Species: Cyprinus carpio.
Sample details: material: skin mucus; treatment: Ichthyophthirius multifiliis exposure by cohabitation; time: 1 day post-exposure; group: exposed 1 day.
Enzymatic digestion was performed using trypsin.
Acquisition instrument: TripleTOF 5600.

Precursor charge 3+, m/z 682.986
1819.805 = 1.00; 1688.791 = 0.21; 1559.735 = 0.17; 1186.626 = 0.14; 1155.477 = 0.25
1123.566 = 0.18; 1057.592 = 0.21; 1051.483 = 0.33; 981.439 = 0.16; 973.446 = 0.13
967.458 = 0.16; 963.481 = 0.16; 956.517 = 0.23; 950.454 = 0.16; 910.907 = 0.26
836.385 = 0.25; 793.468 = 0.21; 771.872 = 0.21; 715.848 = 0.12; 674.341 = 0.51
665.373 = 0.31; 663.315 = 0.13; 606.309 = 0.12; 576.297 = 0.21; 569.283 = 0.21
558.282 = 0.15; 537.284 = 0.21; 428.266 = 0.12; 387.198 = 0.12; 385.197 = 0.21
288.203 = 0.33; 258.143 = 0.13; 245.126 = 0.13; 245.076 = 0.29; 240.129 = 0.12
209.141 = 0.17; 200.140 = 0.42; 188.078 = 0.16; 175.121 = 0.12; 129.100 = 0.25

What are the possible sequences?
* NLMEEDEETYKKQFSR, 0.99

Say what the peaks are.
y1 = 175.121; a2 = 200.140; internal ED = 245.076; y2-NH3 = 245.126; y4 = 537.284; y5 = 665.373; y11++ = 715.848; y12-NH3++ = 771.872; y6 = 793.468; y13-NH3++ = 836.385; y7 = 956.517; y8 = 1057.592; y9 = 1186.626; y12 = 1559.735; y13 = 1688.791; y14 = 1819.805

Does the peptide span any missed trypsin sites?
It contains 2, located after K11 and K12.

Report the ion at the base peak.
The signal at m/z 1819.805 is annotated y14: the last 14 residues (MEEDEETYKKQFSR), charge 1+.

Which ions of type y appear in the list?
y1, y4, y5, y6, y7, y8, y9, y11, y12, y13 and y14.

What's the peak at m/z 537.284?
The m/z 537.284 peak is y4, meaning the last 4 residues (QFSR), charge 1+.